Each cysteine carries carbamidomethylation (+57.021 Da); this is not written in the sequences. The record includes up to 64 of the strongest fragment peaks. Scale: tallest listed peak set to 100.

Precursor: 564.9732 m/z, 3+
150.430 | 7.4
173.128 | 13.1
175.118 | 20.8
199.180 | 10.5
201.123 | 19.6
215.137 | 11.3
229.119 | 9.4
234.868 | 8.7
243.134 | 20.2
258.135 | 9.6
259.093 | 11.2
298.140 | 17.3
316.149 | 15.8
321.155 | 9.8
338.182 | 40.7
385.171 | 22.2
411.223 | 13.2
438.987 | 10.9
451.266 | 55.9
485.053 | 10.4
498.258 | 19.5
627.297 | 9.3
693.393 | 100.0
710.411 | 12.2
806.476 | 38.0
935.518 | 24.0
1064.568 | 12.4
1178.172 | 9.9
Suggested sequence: IDSLSIEELELLYR (confidence 0.99)
PTMs: none
Chemical formula: C76H125N17O26
Precursor mass error: -0.2 ppm
Share of listed intensity explained: 78%
Bond coverage: 9 of 13
Observed mass: 1691.898 Da
Assignments:
150.430 | 7.4 [unassigned]
173.128 | 13.1 [unassigned]
175.118 | 20.8 [y1+]
199.180 | 10.5 [unassigned]
201.123 | 19.6 [a2+]
215.137 | 11.3 [int. IE-CO]
229.119 | 9.4 [b2+]
234.868 | 8.7 [unassigned]
243.134 | 20.2 [int. IE]
258.135 | 9.6 [unassigned]
259.093 | 11.2 [int. EE]
298.140 | 17.3 [b3-H2O+]
316.149 | 15.8 [b3+]
321.155 | 9.8 [y2-NH3+]
338.182 | 40.7 [y2+]
385.171 | 22.2 [unassigned]
411.223 | 13.2 [b4-H2O+]
438.987 | 10.9 [unassigned]
451.266 | 55.9 [y3+]
485.053 | 10.4 [unassigned]
498.258 | 19.5 [b5-H2O+]
627.297 | 9.3 [unassigned]
693.393 | 100.0 [y5+]
710.411 | 12.2 [unassigned]
806.476 | 38.0 [y6+]
935.518 | 24.0 [y7+]
1064.568 | 12.4 [y8+]
1178.172 | 9.9 [unassigned]

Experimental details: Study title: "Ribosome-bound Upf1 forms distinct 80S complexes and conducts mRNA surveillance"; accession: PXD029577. The analysed material came from Saccharomyces cerevisiae. Sample conditions: method: Orbitrap Fusion Lumos, C-terminal FLAG tag dataset. The protein sample was treated with trypsin for digestion.